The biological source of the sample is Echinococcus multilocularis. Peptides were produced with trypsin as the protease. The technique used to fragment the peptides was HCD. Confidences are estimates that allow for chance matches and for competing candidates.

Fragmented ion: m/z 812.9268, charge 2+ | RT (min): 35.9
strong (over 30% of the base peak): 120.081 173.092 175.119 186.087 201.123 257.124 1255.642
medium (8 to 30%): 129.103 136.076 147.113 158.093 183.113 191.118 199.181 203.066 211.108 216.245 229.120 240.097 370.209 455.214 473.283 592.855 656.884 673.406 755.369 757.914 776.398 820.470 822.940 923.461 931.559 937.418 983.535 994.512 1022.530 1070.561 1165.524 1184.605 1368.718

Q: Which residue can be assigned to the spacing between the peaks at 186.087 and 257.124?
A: Observed difference: 71.037. Matching residue: alanine (A). Residue mass: 71.037.

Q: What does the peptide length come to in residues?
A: A total of 15 residues.

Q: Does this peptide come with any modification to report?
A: None to report.

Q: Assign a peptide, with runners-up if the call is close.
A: NAAIANSYFTVAINR
Conf.: 99%

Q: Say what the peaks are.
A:
- 120.081: immonium F
- 136.076: immonium Y
- 158.093: a2
- 175.119: y1
- 183.113: internal-TV-H2O
- 186.087: b2
- 201.123: internal-TV
- 240.097: b3-NH3
- 257.124: b3
- 370.209: b4
- 473.283: y4
- 673.406: y6
- 820.470: y7
- 983.535: y8
- 1070.561: y9
- 1184.605: y10
- 1255.642: y11
- 1368.718: y12

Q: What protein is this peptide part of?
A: Beta-ureidopropionase (EmuJ_000482700, A0A068XZC7), residues 269 to 283.

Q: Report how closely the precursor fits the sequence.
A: The m/z calculates to 812.9257, so the error is +1.3 ppm.